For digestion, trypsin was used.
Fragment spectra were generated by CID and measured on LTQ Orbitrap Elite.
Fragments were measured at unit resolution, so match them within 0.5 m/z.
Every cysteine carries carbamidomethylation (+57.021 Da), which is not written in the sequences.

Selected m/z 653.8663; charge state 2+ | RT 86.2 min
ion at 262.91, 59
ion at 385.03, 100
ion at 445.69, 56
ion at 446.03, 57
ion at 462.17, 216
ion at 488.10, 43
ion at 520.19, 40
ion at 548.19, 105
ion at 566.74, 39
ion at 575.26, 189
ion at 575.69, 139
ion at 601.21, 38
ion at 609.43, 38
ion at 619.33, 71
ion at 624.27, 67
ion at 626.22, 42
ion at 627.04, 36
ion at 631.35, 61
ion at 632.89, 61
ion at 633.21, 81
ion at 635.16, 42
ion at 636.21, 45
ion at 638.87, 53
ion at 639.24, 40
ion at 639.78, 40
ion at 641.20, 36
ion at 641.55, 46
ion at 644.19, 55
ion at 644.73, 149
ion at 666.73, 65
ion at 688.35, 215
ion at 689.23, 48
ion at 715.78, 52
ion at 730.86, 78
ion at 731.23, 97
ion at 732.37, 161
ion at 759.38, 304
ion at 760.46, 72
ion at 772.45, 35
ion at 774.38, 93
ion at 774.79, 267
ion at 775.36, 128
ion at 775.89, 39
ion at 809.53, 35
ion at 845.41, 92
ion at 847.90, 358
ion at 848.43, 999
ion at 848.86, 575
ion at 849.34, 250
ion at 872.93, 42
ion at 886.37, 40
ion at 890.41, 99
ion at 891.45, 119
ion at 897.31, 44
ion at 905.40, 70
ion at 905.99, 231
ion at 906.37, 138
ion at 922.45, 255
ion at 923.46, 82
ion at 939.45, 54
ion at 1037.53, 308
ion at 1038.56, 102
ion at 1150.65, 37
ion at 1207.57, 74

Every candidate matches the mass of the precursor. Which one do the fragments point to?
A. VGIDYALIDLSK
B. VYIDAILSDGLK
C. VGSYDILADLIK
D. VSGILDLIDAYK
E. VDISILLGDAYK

Selected: A, VGIDYALIDLSK.

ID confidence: very strong
Fragment assignments: 462.17 y4; 575.26 y5 +I; 688.35 y6 +L; 759.38 y7 +A; 922.45 y8 +Y; 1037.53 y9 +D; 1150.65 y10 +I; 575.69 y10++; 1207.57 y11 +G; 385.03 b4; 548.19 b5 +Y; 619.33 b6 +A; 732.37 b7 +L; 845.41 b8 +I; 905.40 y8-NH3; 601.21 b6-H2O; 520.19 a5; 644.73 precursor-H2O++; 689.23 y6 13C; 760.46 y7 13C; 923.46 y8 13C; 1038.56 y9 13C